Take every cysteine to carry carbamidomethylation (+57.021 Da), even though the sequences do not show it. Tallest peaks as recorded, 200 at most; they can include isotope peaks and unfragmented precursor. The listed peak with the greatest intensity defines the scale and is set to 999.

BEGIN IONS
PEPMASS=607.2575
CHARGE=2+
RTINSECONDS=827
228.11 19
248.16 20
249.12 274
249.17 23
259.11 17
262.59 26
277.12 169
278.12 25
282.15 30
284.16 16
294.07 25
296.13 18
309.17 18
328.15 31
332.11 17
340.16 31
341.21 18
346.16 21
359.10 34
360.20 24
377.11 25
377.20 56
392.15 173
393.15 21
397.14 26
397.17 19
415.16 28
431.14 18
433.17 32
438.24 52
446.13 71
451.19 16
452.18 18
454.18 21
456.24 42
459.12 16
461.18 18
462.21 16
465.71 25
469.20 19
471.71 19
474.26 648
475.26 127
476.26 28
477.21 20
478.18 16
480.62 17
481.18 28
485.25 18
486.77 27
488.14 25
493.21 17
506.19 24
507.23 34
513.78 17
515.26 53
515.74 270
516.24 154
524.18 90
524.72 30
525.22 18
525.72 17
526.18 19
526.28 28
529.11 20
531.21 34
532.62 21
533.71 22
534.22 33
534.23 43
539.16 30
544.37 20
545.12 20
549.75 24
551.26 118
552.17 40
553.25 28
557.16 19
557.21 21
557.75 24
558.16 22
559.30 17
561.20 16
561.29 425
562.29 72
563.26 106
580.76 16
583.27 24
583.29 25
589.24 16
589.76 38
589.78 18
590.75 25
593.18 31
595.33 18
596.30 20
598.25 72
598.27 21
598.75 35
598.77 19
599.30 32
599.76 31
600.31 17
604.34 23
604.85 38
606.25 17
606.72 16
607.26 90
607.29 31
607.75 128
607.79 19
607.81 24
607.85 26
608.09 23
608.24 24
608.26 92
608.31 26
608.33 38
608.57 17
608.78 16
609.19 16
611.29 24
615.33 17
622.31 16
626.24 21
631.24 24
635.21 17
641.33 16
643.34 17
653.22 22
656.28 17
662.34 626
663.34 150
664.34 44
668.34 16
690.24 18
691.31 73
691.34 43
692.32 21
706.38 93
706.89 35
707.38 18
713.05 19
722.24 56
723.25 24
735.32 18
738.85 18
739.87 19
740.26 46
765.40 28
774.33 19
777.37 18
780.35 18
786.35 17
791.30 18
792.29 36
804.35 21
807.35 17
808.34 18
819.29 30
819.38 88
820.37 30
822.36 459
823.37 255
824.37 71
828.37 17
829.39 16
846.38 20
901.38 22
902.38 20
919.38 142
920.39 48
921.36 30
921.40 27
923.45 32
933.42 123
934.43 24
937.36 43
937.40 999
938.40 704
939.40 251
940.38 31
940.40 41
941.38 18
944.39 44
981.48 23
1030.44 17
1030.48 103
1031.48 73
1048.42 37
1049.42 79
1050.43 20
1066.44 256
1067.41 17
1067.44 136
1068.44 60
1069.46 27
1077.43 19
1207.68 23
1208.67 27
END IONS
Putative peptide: FEDCTSPETK
Probability: 99%
Modifications: only the fixed ones | Theoretical neutral mass: 1212.4969 Da | Mass error: +2.9 ppm | Intensity explained: 60% | Backbone bonds with an ion: 9 of 9 | Order not shown by the fragments: none
Ions assigned: y2 248.16; a2 249.12; b2-H2O 259.11; b2 277.12; b2 isotope 278.12; int(PET) 328.15; int(DCT-H2O) 359.10; int(DCT) 377.11; y3 377.20; b3 392.15; b3 isotope 393.15; y4-H2O 456.24; y8++ 469.20; y4 474.26; y4 isotope 475.26; y4 2nd isotope 476.26; y9-H2O++ 524.72; y9-H2O++ isotope 525.22; y9-H2O++ 2nd isotope 525.72; y9++ 533.71; b4 552.17; y5 561.29; y5 isotope 562.29; prec-H2O++ 598.25; prec-H2O++ isotope 598.75; prec++ 607.26; b5-H2O 635.21; b5 653.22; y6 662.34; y6 isotope 663.34; y6 2nd isotope 664.34; b6-H2O 722.24; b6-H2O isotope 723.25; b6 740.26; y7-H2O 804.35; b7-H2O 819.29; y7 822.36; y7 isotope 823.37; y7 2nd isotope 824.37; y8-H2O 919.38; y8-H2O isotope 920.39; y8-H2O 2nd isotope 921.40; y8 937.40; y8 isotope 938.40; y8 2nd isotope 939.40; y8 3rd isotope 940.40; y9-H2O 1048.42; y9-NH3 1049.42; y9-NH3 isotope 1050.43; y9 1066.44; b9 1067.41; y9 isotope 1067.44; y9 2nd isotope 1068.44

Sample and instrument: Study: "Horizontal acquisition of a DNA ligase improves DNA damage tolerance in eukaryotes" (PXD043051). The sample was sourced from Adineta vaga. Conditions of this sample: material: whole animal soluble protein extract. The digesting enzyme was trypsin. Source instrument: timsTOF Pro.